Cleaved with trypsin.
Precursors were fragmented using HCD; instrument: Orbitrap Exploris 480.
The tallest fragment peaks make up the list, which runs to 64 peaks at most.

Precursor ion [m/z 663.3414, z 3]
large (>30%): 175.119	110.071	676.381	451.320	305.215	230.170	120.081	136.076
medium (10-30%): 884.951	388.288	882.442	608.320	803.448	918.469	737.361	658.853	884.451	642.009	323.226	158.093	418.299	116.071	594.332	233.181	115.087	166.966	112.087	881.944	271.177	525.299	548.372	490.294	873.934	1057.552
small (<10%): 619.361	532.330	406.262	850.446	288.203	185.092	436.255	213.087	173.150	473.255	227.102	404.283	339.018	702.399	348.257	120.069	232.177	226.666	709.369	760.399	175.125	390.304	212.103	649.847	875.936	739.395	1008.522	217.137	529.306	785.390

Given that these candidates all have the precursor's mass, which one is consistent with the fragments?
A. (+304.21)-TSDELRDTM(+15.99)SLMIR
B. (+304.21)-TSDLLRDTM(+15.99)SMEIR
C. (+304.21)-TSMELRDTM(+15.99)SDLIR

Choice A, (+304.21)-TSDELRDTM(+15.99)SLMIR. Tally of matched b and y ions: 9 for A, 4 for B and 3 for C.

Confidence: 0.99
Interpreted peaks: immonium R-NH3 (112.087), y1-NH3 (158.093), y1 (175.119), y2-NH3 (271.177), y2 (288.203), whole tag (305.215), b1 (406.262), y4 (532.330), b3 (608.320), y5 (619.361), precursor-CH4SO^3 (642.009), y6-CH4SO (702.399), a4 (709.369), b4 (737.361), b11^2 (785.390), y7-CH4SO (803.448), b5 (850.446), y8-CH4SO (918.469)